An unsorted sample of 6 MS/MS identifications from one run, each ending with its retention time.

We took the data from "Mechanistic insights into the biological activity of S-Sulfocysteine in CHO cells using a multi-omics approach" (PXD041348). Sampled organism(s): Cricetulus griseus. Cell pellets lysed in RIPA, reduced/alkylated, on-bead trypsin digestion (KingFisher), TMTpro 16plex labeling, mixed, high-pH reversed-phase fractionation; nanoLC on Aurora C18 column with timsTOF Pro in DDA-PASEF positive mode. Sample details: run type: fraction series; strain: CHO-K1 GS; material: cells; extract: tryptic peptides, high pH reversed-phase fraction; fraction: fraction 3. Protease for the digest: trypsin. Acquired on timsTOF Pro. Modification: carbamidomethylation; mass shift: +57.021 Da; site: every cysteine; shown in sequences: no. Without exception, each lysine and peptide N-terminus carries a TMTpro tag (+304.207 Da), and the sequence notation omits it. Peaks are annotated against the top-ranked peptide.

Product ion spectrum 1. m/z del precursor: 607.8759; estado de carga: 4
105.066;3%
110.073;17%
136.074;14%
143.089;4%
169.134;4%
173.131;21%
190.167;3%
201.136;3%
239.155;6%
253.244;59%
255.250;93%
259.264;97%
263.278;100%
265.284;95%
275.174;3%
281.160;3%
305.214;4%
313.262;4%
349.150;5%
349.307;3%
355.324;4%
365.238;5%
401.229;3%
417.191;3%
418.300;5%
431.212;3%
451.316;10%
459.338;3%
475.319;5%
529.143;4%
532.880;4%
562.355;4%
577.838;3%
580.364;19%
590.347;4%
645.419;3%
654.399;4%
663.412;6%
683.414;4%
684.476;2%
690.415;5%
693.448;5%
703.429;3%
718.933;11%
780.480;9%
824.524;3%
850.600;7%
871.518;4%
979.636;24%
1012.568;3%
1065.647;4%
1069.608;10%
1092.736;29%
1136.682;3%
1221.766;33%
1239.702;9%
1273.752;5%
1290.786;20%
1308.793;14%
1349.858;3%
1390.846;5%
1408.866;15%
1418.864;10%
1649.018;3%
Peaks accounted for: 1221.766 -> b5, 1092.736 -> b4, 979.636 -> b3, 1290.786 -> b6-H2O, 580.364 -> y2, 1308.793 -> b6, 718.933 -> b7++, 451.316 -> y1, 1418.864 -> b7-H2O, 780.480 -> y4, 850.600 -> b2, 693.448 -> y3, 418.300 -> b1, 562.355 -> y2-H2O, 305.214 -> cleaved tag, 1649.018 -> b9
Assignment: LKELESQVLSLEK (almost certain, 99%)
Retention time: 169.0 min

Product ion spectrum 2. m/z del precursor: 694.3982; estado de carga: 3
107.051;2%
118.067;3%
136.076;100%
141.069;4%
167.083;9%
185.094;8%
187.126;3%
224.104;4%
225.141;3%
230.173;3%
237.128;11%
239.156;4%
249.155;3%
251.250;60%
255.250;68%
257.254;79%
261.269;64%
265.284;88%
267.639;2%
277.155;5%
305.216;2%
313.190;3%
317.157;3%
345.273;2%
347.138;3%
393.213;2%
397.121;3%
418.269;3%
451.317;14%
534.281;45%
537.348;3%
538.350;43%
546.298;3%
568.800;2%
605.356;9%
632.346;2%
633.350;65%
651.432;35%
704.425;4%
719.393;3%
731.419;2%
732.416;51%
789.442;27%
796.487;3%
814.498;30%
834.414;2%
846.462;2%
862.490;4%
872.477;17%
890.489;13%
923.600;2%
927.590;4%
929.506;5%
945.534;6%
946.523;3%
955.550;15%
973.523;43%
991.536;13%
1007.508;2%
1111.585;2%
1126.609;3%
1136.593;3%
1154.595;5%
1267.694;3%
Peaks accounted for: 136.076 -> Imm-Y, 633.350 -> b3, 732.416 -> b4, 534.281 -> b2, 973.523 -> b7-H2O, 538.350 -> y2, 651.432 -> y3, 814.498 -> y4, 789.442 -> b5, 872.477 -> b6-H2O, 451.317 -> y1, 890.489 -> b6, 991.536 -> b7, 605.356 -> a3, 1154.595 -> b8, 277.155 -> internal YL, 704.425 -> a4, 927.590 -> y5, 862.490 -> a6, 1136.593 -> b8-H2O, 1126.609 -> a8, 1267.694 -> b9, 796.487 -> y4-H2O, 305.216 -> cleaved tag
Assignment: NDVVGTTYLYLSK (almost certain, 99%)
Retention time: 129.7 min

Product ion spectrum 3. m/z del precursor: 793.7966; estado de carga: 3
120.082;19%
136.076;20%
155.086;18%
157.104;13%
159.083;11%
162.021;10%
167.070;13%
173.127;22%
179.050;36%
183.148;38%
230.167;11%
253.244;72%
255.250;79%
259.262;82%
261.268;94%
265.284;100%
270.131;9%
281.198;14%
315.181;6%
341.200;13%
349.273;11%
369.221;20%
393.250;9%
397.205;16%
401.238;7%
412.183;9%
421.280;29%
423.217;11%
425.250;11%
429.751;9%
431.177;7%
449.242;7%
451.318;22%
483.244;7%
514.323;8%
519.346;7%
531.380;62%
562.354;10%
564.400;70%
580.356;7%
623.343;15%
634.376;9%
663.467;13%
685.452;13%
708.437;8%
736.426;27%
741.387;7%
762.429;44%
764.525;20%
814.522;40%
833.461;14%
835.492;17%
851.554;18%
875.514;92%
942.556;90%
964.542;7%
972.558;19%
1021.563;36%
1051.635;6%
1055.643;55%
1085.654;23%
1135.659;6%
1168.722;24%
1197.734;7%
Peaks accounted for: 942.556 -> b6, 564.400 -> y2, 531.380 -> b2, 1055.643 -> b7, 1168.722 -> b8, 451.318 -> y1, 764.525 -> y4, 972.558 -> y15-H2O++, 851.554 -> y5, 397.205 -> internal LPGE, 685.452 -> b4, 663.467 -> y3, 412.183 -> internal PGEQ, 401.238 -> internal STVL, 1051.635 -> y7
Assignment: LLPGEQLLCEASTVLK (almost certain, 99%)
Retention time: 170.6 min

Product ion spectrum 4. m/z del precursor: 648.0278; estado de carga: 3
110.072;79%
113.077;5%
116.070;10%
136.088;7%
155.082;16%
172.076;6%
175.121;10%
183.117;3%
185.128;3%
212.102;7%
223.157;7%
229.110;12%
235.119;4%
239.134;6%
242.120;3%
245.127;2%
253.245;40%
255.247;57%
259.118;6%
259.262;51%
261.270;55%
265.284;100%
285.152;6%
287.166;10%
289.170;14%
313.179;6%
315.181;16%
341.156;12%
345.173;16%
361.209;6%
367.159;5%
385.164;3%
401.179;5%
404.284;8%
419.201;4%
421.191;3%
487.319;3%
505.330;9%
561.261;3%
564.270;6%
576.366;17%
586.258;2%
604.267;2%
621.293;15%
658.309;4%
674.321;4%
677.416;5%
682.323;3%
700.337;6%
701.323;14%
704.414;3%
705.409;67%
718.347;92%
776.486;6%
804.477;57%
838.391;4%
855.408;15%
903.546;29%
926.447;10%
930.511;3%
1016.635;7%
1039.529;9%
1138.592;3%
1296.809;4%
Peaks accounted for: 718.347 -> y8, 110.072 -> Imm-H, 705.409 -> b4, 804.477 -> b5, 903.546 -> b6, 576.366 -> b3, 155.082 -> internal PG, 621.293 -> y7, 855.408 -> y9, 701.323 -> y8-NH3, 175.121 -> y1, 926.447 -> y10, 505.330 -> b2, 1039.529 -> y11, 404.284 -> b1, 1016.635 -> b7, 212.102 -> internal PGG, 700.337 -> y8-H2O, 776.486 -> a5, 564.270 -> y6, 677.416 -> a4, 235.119 -> internal HP, 419.201 -> y9-H2O++, 838.391 -> y9-NH3, 1138.592 -> y12, 185.128 -> internal LA, 487.319 -> b2-H2O, 604.267 -> y7-NH3, 245.127 -> y2-NH3
Assignment: VTAEVVLAHPGGGSTSR (almost certain, 99%)
Retention time: 80.0 min

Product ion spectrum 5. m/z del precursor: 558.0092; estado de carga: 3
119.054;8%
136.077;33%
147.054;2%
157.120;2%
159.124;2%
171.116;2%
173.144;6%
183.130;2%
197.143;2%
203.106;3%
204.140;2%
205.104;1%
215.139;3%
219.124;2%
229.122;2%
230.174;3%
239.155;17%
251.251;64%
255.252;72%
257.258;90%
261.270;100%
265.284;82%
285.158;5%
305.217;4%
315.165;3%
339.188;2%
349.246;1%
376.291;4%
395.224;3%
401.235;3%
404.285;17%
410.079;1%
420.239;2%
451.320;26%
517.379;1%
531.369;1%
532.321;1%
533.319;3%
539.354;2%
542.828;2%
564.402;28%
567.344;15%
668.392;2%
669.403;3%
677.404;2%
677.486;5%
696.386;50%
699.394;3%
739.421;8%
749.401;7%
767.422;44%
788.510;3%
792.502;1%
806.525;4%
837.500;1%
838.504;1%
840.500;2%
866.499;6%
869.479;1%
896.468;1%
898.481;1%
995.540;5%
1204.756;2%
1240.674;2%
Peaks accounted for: 696.386 -> b3, 767.422 -> b4, 136.077 -> Imm-Y, 564.402 -> y2, 451.320 -> y1, 404.285 -> b1, 567.344 -> b2, 749.401 -> b4-H2O, 866.499 -> b5, 677.486 -> y3, 995.540 -> b6, 376.291 -> a1, 806.525 -> y4, 788.510 -> y4-H2O, 668.392 -> a3, 539.354 -> a2
Assignment: VYEAVELLK (almost certain, 99%)
Retention time: 142.4 min

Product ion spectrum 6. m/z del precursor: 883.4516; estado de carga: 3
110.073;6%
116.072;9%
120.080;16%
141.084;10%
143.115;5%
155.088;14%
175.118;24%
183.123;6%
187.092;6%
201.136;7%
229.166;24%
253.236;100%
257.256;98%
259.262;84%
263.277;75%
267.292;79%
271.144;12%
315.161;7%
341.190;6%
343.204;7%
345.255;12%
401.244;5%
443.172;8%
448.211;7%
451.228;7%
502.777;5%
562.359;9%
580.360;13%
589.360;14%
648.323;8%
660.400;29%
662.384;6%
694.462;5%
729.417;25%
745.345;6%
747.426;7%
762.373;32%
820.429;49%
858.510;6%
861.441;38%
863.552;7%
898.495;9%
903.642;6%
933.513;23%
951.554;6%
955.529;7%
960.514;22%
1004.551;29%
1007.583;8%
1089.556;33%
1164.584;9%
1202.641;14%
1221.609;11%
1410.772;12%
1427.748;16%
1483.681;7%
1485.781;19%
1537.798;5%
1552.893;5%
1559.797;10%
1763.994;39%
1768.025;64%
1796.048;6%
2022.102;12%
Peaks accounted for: 820.429 -> b5, 861.441 -> y8, 1089.556 -> y10, 762.373 -> y7, 1004.551 -> b7, 660.400 -> b4, 175.118 -> y1, 933.513 -> b6, 960.514 -> y9, 1427.748 -> y13, 589.360 -> b3, 1202.641 -> y11, 1221.609 -> b9, 1559.797 -> b12, 1164.584 -> b8, 648.323 -> y6, 443.172 -> internal CGPQ, 448.211 -> y4, 745.345 -> y7-NH3
Assignment: NGLACLACGPQLEVVNSLSGER (almost certain, 99%)
Retention time: 142.5 min